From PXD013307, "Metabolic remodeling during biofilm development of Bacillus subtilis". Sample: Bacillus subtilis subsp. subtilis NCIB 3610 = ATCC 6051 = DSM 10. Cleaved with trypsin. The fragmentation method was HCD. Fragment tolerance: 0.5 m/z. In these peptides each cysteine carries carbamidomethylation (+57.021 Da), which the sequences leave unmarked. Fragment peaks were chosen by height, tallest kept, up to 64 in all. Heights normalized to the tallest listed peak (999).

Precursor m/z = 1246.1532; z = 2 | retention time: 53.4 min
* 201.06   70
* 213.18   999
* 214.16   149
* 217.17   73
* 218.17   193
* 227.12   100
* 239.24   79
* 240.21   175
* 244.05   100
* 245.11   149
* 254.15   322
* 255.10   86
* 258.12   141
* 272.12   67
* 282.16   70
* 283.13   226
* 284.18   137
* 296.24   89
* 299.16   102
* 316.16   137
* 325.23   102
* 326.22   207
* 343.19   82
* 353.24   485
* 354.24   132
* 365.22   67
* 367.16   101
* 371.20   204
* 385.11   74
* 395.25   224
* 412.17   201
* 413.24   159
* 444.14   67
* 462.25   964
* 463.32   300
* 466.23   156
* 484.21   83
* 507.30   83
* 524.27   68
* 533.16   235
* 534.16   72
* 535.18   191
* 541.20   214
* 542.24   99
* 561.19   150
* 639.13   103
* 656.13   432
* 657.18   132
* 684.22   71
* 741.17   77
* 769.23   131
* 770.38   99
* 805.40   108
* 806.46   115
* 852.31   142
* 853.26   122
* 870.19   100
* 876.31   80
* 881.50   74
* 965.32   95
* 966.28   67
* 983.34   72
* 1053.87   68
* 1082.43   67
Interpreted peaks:
282.16  b3-NH3
299.16  b3
507.30  a5
535.18  b5
561.19  y5
805.40  y7
876.31  y8
Call: VQAVHPITDELIVAEAPFPADMK
Confidence: low, 55%
Precursor neutral mass: 2490.292 Da